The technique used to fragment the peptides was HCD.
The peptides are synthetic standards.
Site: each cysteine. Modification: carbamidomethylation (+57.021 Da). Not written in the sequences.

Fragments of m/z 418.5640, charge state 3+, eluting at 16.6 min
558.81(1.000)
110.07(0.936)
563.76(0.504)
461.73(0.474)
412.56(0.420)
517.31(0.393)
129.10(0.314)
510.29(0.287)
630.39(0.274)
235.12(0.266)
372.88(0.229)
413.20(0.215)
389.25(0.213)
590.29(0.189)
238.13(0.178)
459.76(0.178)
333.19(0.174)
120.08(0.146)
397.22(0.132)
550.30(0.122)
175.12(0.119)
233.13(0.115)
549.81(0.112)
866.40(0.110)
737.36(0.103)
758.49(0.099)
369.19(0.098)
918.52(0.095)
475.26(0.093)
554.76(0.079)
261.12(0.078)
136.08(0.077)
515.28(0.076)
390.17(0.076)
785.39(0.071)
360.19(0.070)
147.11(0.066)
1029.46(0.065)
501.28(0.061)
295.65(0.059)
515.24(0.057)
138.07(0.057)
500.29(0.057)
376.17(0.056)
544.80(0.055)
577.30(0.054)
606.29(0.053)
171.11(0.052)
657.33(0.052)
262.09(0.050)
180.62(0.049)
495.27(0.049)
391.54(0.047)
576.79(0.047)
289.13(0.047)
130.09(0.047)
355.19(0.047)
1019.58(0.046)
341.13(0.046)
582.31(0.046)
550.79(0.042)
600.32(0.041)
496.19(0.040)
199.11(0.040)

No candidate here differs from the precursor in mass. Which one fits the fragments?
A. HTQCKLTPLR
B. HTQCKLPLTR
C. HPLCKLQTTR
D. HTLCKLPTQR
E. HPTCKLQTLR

Candidate E: HPTCKLQTLR. b and y ions that find a matching peak: 2 for A, 3 for B, 5 for C, 3 for D and 12 for E.

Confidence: near certain, 99%
Annotation: 110.07 Imm-H, 171.11 PT-CO internal, 175.12 y1, 199.11 PT internal, 235.12 b2, 262.09 TC internal, 289.13 CK internal, 360.19 b6-H2O²⁺, 372.88 y9³⁺, 389.25 y3, 412.56 parent-H2O³⁺, 459.76 y7²⁺, 496.19 b4, 501.28 y8-H2O²⁺, 510.29 y8²⁺, 517.31 y4, 549.81 y9-H2O²⁺, 550.30 y9-NH3²⁺, 558.81 y9²⁺, 600.32 PTCKL internal, 606.29 b5-H2O, 630.39 y5, 758.49 y6, 918.52 y7, 1019.58 y8